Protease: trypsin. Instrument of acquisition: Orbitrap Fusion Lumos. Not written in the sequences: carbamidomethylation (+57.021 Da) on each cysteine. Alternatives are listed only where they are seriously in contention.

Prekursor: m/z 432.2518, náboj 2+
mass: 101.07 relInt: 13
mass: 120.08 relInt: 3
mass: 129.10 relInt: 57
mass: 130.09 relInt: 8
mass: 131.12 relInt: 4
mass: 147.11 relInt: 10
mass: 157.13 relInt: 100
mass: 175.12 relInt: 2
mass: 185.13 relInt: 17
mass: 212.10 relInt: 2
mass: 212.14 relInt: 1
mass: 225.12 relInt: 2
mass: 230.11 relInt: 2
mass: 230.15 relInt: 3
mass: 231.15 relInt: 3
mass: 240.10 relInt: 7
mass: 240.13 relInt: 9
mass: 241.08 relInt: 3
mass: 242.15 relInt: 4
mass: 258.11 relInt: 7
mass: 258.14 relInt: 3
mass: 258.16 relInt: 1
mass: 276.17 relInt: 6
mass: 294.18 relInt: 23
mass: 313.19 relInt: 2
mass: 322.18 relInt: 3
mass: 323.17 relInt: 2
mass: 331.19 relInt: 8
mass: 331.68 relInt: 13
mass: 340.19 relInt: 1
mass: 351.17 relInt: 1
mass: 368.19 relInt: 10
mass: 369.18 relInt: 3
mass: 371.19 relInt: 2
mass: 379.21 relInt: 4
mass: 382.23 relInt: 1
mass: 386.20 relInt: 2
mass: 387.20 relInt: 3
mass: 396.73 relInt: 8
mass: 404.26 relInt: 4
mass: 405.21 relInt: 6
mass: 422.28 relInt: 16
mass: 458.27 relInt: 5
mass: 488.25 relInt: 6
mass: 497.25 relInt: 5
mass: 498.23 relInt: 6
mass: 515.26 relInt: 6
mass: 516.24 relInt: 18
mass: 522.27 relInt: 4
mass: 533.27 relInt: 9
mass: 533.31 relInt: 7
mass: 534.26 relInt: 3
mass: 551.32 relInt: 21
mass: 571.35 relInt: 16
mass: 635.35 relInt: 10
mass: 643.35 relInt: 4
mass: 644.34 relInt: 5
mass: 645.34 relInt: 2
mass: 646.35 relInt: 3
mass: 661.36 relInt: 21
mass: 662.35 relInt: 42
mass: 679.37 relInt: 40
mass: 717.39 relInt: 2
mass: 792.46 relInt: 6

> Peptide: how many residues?
The peptide is 7 residues long.

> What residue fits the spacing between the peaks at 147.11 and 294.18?
The separation is 147.07, consistent with phenylalanine (F) at residue mass 147.07.

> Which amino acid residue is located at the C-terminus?
Lysine, K.

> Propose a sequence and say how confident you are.
ALQEKFK, probability 0.99

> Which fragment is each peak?
| m/z | ion |
|---|---|
| 147.11 | y1 |
| 294.18 | y2 |
| 422.28 | y3 |
| 551.32 | y4 |
| 679.37 | y5 |
| 340.19 | y5²⁺ |
| 792.46 | y6 |
| 396.73 | y6²⁺ |
| 185.13 | b2 |
| 313.19 | b3 |
| 717.39 | b6 |
| 129.10 | y1-H2O |
| 130.09 | y1-NH3 |
| 276.17 | y2-H2O |
| 404.26 | y3-H2O |
| 533.31 | y4-H2O |
| 661.36 | y5-H2O |
| 662.35 | y5-NH3 |
| 331.19 | y5-H2O²⁺ |
| 331.68 | y5-NH3²⁺ |
| 157.13 | a2 |
| 230.11 | internal QE-CO |
| 230.15 | internal EK-CO |
| 240.10 | internal QE-H2O |
| 240.13 | internal EK-H2O |
| 242.15 | internal LQ |
| 258.11 | internal QE |
| 258.14 | internal EK |
| 368.19 | internal QEK-H2O |
| 371.19 | internal LQE |
| 386.20 | internal QEK |
| 387.20 | internal EKF-H2O |
| 405.21 | internal EKF |
| 533.27 | internal QEKF |
| 101.07 | Q immonium |
| 120.08 | F immonium |

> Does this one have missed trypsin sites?
missed=1; after K5.

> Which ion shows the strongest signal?
You are looking at a2 at m/z 157.13, which corresponds to the first 2 residues (AL), charge 1+, minus CO.

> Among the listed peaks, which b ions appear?
b2, b3 and b6.

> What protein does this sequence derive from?
Uncharacterized protein (Fjoh_4324, A5FBU3), residues 339 to 345.